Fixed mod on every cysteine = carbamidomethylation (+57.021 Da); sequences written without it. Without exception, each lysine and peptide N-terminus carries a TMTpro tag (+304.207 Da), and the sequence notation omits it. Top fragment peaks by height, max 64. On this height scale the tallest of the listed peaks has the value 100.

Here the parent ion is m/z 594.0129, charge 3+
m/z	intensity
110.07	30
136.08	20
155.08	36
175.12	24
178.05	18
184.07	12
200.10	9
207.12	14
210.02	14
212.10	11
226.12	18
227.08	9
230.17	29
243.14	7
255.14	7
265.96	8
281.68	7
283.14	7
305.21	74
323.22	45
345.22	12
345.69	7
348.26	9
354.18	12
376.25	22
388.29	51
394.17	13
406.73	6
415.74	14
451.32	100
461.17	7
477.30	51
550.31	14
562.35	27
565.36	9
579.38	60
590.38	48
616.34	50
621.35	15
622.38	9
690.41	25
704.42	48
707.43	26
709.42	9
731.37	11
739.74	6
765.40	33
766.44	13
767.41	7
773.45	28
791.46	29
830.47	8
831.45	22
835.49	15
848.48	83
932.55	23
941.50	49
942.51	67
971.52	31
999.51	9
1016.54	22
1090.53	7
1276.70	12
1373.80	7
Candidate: ATLNSGPGAQQK
Chance of being right: 99%
Next best: none in contention
Mods: only the fixed ones
Explained intensity: 52%
Bond coverage: 10 of 11
From protein: CAP-Gly domain-containing linker protein 2 (Clip2, O55156)
Neutral mass: 1779.017 Da
Matched peaks: 155.08 [internal GP], 200.10 [internal AQ], 212.10 [internal GPG], 226.12 [internal PGA], 281.68 [y(2)-NH3++], 283.14 [internal GPGA], 305.21 [tag ion], 348.26 [a(1)], 354.18 [internal PGAQ], 376.25 [b(1)], 451.32 [y(1)], 477.30 [b(2)], 562.35 [y(2)-NH3], 579.38 [y(2)], 590.38 [b(3)], 690.41 [y(3)-NH3], 704.42 [b(4)], 707.43 [y(3)], 773.45 [b(5)-H2O], 791.46 [b(5)], 830.47 [b(6)-H2O], 831.45 [b(6)-NH3], 835.49 [y(5)], 848.48 [b(6)], 932.55 [y(6)]

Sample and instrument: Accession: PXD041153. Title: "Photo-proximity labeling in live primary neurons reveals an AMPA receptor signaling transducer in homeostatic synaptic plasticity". Sample source (organism): Rattus norvegicus. The peptides result from digestion with trypsin. Acquisition was done on Orbitrap Exploris 480. Where isotope peaks gave a fragment's charge, it was converted to its singly charged m/z.